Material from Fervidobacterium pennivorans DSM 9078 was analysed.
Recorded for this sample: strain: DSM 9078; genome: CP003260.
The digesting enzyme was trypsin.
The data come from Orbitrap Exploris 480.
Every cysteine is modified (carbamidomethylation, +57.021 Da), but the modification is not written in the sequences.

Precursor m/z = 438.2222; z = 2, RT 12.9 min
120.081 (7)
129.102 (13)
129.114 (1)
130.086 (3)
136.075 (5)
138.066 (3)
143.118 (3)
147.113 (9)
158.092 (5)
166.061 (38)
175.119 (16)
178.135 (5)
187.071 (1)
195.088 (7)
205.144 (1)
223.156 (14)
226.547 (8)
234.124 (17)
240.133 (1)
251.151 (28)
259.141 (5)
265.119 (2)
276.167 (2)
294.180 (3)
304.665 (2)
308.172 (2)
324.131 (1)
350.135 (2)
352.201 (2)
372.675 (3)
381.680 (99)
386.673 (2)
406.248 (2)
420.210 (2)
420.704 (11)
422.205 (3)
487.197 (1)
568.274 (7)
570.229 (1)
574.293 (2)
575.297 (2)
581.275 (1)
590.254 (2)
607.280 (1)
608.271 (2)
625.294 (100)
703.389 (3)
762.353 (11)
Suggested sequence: IHGEYTR
Estimated confidence: 99%
Modified residues: none
Elemental formula: C38H58N12O12
Calculated mass: 874.4297 Da
Precursor mass error: +0.2 ppm
Backbone bonds with an ion: 5 of 6
Measured neutral mass: 874.430 Da
Annotation:
- y1, 175.119
- y2, 276.167
- y4, 568.274
- y5, 625.294
- y6, 762.353
- y6++, 381.680
- b2, 251.151
- b3, 308.172
- y1-NH3, 158.092
- y2-NH3, 259.141
- y3-NH3, 422.205
- y5-H2O, 607.280
- y5-NH3, 608.271
- y6-H2O++, 372.675
- a2, 223.156
- GE internal, 187.071
- HG internal, 195.088
- YT internal, 265.119
- HGE internal, 324.131
- GEY internal, 350.135
- HGEY internal, 487.197
- imm R, 129.114
- imm Y, 136.075